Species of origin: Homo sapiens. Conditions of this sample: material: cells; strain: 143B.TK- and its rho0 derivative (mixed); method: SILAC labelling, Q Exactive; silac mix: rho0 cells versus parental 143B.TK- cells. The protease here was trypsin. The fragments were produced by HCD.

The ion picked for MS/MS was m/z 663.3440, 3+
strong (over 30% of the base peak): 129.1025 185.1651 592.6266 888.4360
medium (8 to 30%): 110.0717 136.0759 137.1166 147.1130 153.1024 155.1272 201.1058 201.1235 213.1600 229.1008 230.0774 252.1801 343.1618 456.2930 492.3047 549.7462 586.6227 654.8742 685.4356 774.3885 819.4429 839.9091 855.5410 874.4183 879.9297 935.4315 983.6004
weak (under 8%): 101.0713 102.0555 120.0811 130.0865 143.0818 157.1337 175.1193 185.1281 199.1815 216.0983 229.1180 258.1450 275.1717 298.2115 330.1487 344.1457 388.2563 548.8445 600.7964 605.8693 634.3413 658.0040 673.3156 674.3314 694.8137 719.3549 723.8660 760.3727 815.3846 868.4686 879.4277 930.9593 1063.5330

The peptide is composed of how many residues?
Peptide length = 17 residues.

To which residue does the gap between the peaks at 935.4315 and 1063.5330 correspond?
The distance between the peaks is 128.1015, which fits the residue mass of lysine (K), 128.0950.

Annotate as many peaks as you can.
Q immonium at 101.0713; E immonium at 102.0555; H immonium at 110.0717; F immonium at 120.0811; y(1)-H2O+ at 129.1025; y(1)-NH3+ at 130.0865; y(1)+ at 147.1130; a(2)+ at 185.1651; b(2)+ at 213.1600; y(2)-NH3+ at 258.1450; y(2)+ at 275.1717; PMT internal at 330.1487; y(3)+ at 388.2563; y(15)+++ at 592.6266; y(10)++ at 600.7964; y(11)++ at 674.3314; y(6)+ at 719.3549; y(12)++ at 723.8660; y(13)++ at 774.3885; y(14)++ at 839.9091; y(15)-H2O++ at 879.4277; y(15)-NH3++ at 879.9297; y(15)++ at 888.4360; y(8)+ at 935.4315; y(9)+ at 1063.5330

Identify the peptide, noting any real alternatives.
LVPMTVFHKTDSEDLQK [99%]